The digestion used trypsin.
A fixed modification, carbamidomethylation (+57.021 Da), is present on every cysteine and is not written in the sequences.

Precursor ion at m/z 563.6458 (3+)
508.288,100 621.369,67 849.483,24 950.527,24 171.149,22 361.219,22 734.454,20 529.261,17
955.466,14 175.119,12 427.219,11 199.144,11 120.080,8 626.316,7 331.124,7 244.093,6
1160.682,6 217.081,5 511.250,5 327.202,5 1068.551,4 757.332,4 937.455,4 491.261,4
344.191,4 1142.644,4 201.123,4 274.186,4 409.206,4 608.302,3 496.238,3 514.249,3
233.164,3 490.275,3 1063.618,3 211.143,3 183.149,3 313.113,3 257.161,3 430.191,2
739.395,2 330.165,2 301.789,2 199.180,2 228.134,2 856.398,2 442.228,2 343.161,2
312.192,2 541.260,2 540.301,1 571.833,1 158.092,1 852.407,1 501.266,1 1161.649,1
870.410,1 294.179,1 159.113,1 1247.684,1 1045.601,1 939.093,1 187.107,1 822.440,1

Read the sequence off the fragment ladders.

The neutral mass is 1687.916 Da for the 3+ precursor at m/z 563.6458.

We read the y series from the C-terminus, starting from water plus a proton (19.018):
y1 175.119: +156.101 = R
y2 274.186: +99.067 = V
y3 361.219: +87.033 = S
y4 508.288: +147.069 = F
y5 621.369: +113.081 = L/I
y6 734.454: +113.085 = L/I
y7 849.483: +115.029 = D
y8 950.527: +101.044 = T
y9 1063.618: +113.091 = L/I
y11 1247.684: +184.066 = a gap (could be P + S, in either order)
End of the y ladder to MH+: 441.24 = a stretch that the mass alone does not identify

Starting from a proton (1.007), the b series reads from the N-terminus:
b2 199.144: +198.137 = maybe V + V
b3 327.202: +128.058 = Q
b4 442.228: +115.026 = D
b5 529.261: +87.033 = S
b6 626.316: +97.055 = P
b7 739.395: +113.079 = L/I
b9 955.466: +216.071 = a gap (could be D + T, or E + S, in either order)
b10 1068.551: +113.085 = L/I

Together the steps give [198.137]QDSPLTDLLFSVR, with each open stretch written as its mass. Each L may be isoleucine.

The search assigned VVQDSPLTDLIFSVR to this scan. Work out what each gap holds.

198.137 Da is VV, whose residues add up to 198.137.
Whole peptide: calculated 1687.914 Da, measured 1687.916.

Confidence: 99%
Assignments: y4 at 508.288, y5 at 621.369, y7 at 849.483, y8 at 950.527, a2 at 171.149, y3 at 361.219, y6 at 734.454, b5 at 529.261, b9 at 955.466, y1 at 175.119, int. PLTD at 427.219, b2 at 199.144, immonium F at 120.080, b6 at 626.316, int. QDS at 331.124, int. QD at 244.093, int. TD at 217.081, b5-H2O at 511.250, b3 at 327.202, b10 at 1068.551, b9-H2O at 937.455, y4-NH3 at 491.261, y3-NH3 at 344.191, y10-H2O at 1142.644, y2 at 274.186, b6-H2O at 608.302, y4-H2O at 490.275, y9 at 1063.618, int. PL at 211.143, int. PL-CO at 183.149, int. QDS-H2O at 313.113, y2-NH3 at 257.161, int. VQDS at 430.191, b7 at 739.395, int. LTD at 330.165, int. VQ at 228.134, b4 at 442.228, int. VQD at 343.161, int. PLT at 312.192, int. PLTDL at 540.301, y10-H2O++ at 571.833, y1-NH3 at 158.092, a5 at 501.266, int. PLT-H2O at 294.179, int. SV-CO at 159.113, y11 at 1247.684, y9-H2O at 1045.601, int. SV at 187.107, b8-H2O at 822.440